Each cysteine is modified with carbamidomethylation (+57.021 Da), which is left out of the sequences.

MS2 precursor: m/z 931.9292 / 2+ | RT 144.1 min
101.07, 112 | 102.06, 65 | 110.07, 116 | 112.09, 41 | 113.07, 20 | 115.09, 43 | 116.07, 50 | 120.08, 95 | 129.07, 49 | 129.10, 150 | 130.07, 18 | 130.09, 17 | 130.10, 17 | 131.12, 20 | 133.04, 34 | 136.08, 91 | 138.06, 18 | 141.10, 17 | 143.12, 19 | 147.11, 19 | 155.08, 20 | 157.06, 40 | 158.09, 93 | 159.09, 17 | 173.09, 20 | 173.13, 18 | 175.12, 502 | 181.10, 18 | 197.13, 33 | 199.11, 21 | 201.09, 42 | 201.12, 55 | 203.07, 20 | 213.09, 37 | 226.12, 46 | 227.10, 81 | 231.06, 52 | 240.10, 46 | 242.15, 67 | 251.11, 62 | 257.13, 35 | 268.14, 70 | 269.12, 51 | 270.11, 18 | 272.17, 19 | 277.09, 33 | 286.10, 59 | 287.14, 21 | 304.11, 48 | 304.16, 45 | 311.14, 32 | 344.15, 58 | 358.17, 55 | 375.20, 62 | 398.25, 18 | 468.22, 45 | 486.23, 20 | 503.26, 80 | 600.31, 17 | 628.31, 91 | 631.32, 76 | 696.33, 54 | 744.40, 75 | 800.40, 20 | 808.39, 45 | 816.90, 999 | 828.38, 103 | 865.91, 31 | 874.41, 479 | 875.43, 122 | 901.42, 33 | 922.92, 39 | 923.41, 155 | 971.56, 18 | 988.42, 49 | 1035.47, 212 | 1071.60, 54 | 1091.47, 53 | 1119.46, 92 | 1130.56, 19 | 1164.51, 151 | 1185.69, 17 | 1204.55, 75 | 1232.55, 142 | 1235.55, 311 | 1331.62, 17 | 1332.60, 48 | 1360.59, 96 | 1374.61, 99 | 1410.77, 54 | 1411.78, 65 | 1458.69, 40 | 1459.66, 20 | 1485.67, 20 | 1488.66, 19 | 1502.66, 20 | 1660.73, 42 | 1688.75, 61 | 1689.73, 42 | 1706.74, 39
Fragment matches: y1 at 175.12, y2 at 304.16, y3 at 375.20, y4 at 503.26, y5 at 631.32, y6 at 744.40, y8 at 1035.47, y9 at 1164.51, y10 at 1235.55, y11^2+ at 696.33, y13^2+ at 816.90, y14^2+ at 874.41, b2 at 231.06, b3 at 344.15, b5 at 628.31, b7 at 828.38, b8 at 988.42, b9 at 1119.46, b10 at 1232.55, b12 at 1488.66, b14 at 1688.75, y1-NH3 at 158.09, y2-NH3 at 287.14, y3-NH3 at 358.17, y4-NH3 at 486.23, y13-NH3^2+ at 808.39, y14-NH3^2+ at 865.91, a2 at 203.07, a7 at 800.40, a9 at 1091.47, a10 at 1204.55, parent-H2O^2+ at 922.92, parent-NH3^2+ at 923.41, int. AE-CO at 173.09, int. AE at 201.09, int. IQ at 242.15, int. QQ at 257.13, int. IQR at 398.25, Q immonium at 101.07, E immonium at 102.06, R-NH3 immonium at 112.09, C(cam) immonium at 133.04
Assignment: DDIQRAECMLQQAER
Estimated probability: 99%
PTMs: only the fixed ones
Chemical formula: C73H123N25O28S2
Monoisotopic mass: 1861.8411 Da
Precursor error: +1.5 ppm
Cleavages seen: 14 of 14
Protein match: Plastin-2 (LCP1, P13796)
Protein positions: 329-343
Taxon: Homo sapiens
Observed mass: 1861.844 Da
Stretches of unproven order: none

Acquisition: The biological material was derived from Homo sapiens. Sample conditions: material: peripheral blood mononuclear cells; treatment: untreated control; extract: cytoplasmic proteins; method: LC-MS/MS, Q Exactive. Peptides were produced with trypsin as the protease. Fragmentation was done with HCD.